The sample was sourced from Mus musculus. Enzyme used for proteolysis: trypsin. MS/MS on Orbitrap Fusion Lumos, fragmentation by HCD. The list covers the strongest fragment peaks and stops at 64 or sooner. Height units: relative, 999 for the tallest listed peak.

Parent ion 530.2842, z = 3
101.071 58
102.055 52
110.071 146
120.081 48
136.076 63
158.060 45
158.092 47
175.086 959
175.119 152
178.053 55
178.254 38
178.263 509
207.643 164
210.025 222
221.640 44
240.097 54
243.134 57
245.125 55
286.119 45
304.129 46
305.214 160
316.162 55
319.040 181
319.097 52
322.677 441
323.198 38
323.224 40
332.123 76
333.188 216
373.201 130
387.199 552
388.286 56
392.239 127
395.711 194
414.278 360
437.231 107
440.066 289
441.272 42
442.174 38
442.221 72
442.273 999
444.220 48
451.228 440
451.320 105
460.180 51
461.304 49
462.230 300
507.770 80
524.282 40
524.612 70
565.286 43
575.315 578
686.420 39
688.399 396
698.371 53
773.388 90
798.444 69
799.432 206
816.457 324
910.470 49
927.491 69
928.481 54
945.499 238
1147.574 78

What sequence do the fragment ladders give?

The neutral mass of the precursor (m/z 530.2842, 3+) is 1587.831 Da.

y-ion series, C-terminus onward, starting at 19.018 (water plus a proton):
y1 175.119: +156.101 = R
y3 333.188: +158.069 = a mass that would fit A + S, or G + T
y4 462.230: +129.042 = E
y5 575.315: +113.085 = L/I
y6 688.399: +113.084 = L/I
y7 816.457: +128.058 = Q
y8 945.499: +129.042 = E
y? 1147.574: +202.075 = a mass that would fit A + M, or D + S
Delta mass, final y ion to intact peptide (MH+): 441.26 = H with the terminal +304.21

Reading the b ions from the N-terminus, with a proton (1.007) as the start:
b1 442.273: +441.266 = H with the terminal +304.21
b? 773.388: +331.115 = an unread stretch

From these steps alone: [TMTpro]-H(202.075 Da)EQLLE(158.069 Da)R. Each L may be isoleucine.

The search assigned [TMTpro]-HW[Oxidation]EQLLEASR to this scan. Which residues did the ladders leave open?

202.075: W[Oxidation], 202.074 by calculation
158.069: AS, 158.069 by calculation
Calculated mass 1587.833 Da; observed 1587.831 Da.

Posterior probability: 0.90
Fragment matches: 442.27 = b1 | 575.32 = y5 | 387.20 = b3 2+ | 322.68 = b2 2+ | 451.23 = b4 2+ | 688.40 = y6 | 414.28 = a1 | 816.46 = y7 | 462.23 = y4 | 945.50 = y8 | 333.19 = y3 | 799.43 = y7-NH3 | 305.21 = intact tag | 175.12 = y1 | 110.07 = immonium H | 773.39 = b3 | 507.77 = b5 2+ | 1147.57 = y9 | 332.12 = int. W[Oxidation]E | 442.22 = b4-H2O 2+ | 524.61 = precursor-NH3 3+ | 798.44 = y7-H2O | 927.49 = y8-H2O | 101.07 = immonium Q | 243.13 = int. LE | 245.13 = y2-NH3 | 316.16 = y3-NH3 | 928.48 = y8-NH3 | 102.06 = immonium E | 460.18 = int. W[Oxidation]EQ | 444.22 = y4-H2O | 158.09 = y1-NH3 | 304.13 = int. W[Oxidation]E-CO | 221.64 = b1 2+ | 565.29 = y9-H2O 2+ | 524.28 = precursor-H2O 3+ | 442.17 = int. W[Oxidation]EQ-H2O